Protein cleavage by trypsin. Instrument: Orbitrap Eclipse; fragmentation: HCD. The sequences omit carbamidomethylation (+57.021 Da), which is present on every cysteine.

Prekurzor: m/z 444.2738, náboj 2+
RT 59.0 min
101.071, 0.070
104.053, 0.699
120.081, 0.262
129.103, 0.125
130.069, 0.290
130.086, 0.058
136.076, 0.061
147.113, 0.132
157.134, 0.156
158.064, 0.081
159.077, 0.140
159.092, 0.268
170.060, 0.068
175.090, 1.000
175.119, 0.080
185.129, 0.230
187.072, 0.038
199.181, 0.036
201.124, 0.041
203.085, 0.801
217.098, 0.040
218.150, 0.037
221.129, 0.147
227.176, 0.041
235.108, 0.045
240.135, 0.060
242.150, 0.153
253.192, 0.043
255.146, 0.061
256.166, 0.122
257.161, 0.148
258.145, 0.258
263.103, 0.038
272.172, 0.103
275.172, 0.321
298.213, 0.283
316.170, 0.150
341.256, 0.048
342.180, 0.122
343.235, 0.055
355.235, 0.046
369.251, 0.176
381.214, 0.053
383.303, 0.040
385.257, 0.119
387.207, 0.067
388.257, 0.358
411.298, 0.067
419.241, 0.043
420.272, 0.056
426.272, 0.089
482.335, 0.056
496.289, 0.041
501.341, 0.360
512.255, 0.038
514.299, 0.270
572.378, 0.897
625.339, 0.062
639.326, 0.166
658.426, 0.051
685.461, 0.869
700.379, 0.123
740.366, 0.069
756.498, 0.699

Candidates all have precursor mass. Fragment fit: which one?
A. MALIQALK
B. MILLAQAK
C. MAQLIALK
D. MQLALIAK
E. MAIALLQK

Candidate E, MAIALLQK.

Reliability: 99%
Fragment matches: y1 (147.113); y2 (275.172); y3 (388.257); y4 (501.341); y5 (572.378); y6 (685.461); y6++ (343.235); y7 (756.498); b2 (203.085); b3 (316.170); b4 (387.207); y1-H2O (129.103); y1-NH3 (130.086); y2-H2O (257.161); y2-NH3 (258.145); a2 (175.090); internal-AI-CO (157.134); internal-AI (185.129); internal-LL-CO (199.181); internal-LL (227.176); internal-LQ (242.150); internal-AIA (256.166); internal-IAL (298.213); internal-LLQ (355.235); internal-AIAL (369.251); internal-IALL (411.298); internal-ALLQ (426.272); imm Q (101.071); imm M (104.053)